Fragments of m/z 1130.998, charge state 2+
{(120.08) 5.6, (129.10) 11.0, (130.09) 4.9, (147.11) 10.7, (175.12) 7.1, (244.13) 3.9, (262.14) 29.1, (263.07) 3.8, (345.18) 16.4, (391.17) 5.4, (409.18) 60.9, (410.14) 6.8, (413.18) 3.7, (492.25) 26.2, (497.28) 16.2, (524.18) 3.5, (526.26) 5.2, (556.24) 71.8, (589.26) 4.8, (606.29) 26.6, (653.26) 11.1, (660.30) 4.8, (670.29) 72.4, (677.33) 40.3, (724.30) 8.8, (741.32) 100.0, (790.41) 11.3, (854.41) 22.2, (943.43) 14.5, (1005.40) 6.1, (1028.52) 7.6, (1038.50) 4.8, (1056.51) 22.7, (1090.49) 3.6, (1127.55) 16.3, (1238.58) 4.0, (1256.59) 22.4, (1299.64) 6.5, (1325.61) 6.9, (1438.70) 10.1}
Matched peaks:
147.11 → y1 +K
262.14 → y2 +D
409.18 → y3 +M[+15.9949]
556.24 → y4 +F
670.29 → y5 +N
741.32 → y6 +A
854.41 → y7 +L
1005.40 → y8 +C[+47.9847]
943.43 → b9
1056.51 → b10 +I
1127.55 → b11 +A
1256.59 → b12 +E
129.10 → y1-H2O
130.09 → y1-NH3
244.13 → y2-H2O
345.18 → y3-CH4SO
391.17 → y3-H2O
492.25 → y4-CH4SO
606.29 → y5-CH4SO
653.26 → y5-NH3
677.33 → y6-CH4SO
724.30 → y6-NH3
790.41 → y7-CH4SO
413.18 → b5-H2O
526.26 → b6-H2O
1038.50 → b10-H2O
1238.58 → b12-H2O
1028.52 → a10
263.07 → internal M[+15.9949]D
410.14 → internal FM[+15.9949]D
524.18 → internal NFM[+15.9949]D
120.08 → F immonium
Interpretation: GSGTQLFDHIAEC[+47.9847]LANFM[+15.9949]DK (90%)
Mods: trioxidation on C13 and oxidation on M18
Cleavages seen: 11 of 19
Protein match: Hexokinase-2 (Hk2, O08528)
Location: 121-140
Organism: Mus musculus
Measured neutral mass: 2259.981 Da

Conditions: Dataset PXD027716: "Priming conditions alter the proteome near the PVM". This sample is of Mus musculus origin. Methanol-fixed infected cells (2 h post-infection) stained for GBP2 and T. gondii; AutoSTOMP 2-photon photo-biotinylation of target regions; urea/SDS lysis, streptavidin bead enrichment, SDS elution, trypsin digestion; label-free LC-MS/MS on Q Exactive HF. Recorded for this sample: strain: T. gondii ME49 expressing GFP and luciferase; material: bone marrow-derived dendritic cells; treatment: Toxoplasma gondii infection; time: 2 h post-infection. Digest: trypsin. Instrument: Q Exactive HF (fragmentation by HCD).